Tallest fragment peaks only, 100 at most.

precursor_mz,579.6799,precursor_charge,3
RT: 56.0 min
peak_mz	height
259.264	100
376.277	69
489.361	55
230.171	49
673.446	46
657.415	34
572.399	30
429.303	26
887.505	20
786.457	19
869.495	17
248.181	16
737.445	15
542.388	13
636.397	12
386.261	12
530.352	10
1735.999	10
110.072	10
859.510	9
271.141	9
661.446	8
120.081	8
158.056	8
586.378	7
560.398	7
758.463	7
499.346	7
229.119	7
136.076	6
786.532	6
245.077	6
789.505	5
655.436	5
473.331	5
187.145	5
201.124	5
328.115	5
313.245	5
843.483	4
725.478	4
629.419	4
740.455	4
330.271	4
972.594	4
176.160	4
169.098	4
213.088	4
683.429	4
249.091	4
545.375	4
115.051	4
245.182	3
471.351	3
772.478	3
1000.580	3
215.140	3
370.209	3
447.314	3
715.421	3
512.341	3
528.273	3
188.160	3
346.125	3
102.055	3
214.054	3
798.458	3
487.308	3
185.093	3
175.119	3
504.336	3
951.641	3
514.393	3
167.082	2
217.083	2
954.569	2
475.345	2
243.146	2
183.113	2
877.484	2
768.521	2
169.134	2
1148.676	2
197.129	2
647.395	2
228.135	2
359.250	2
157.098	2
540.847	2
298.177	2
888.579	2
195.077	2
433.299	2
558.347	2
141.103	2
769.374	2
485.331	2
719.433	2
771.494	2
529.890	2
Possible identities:
* AK(+229.16)LDETLTM(+15.99)LK(+229.16): secure, 99%
Error: +1.1 ppm | Observed mass: 1736.018 Da | Residues the ladder does not order: A1-K2
Annotation: y1 (376.277), y2 (489.361), y2²⁺ (245.182), y3 (636.397), y4 (737.445), b2 (429.303), b3 (542.388), b4 (657.415), b5 (786.457), b6 (887.505), y1-NH3 (359.250), y2-H2O (471.351), y3-CH4SO (572.399), y4-CH4SO (673.446), y4-H2O (719.433), y5-CH4SO (786.532), b6-H2O (869.495), a3 (514.393), a4 (629.419), a5 (758.463), a6 (859.510), p-CH4SO³⁺ (558.347), internal-DET-H2O (328.115), internal-DET (346.125), internal-K(+229.16)LD (586.378), internal-K(+229.16)LDE (715.421), imm(E) (102.055), intact tag (230.171)

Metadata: This sample is of Bacillus subtilis PY79 origin. Sample conditions: strain: PY79; material: mature spores; extract: high pH reversed-phase peptide fraction; fraction: 4. Proteolysis was carried out with trypsin. MS instrument: Orbitrap Fusion.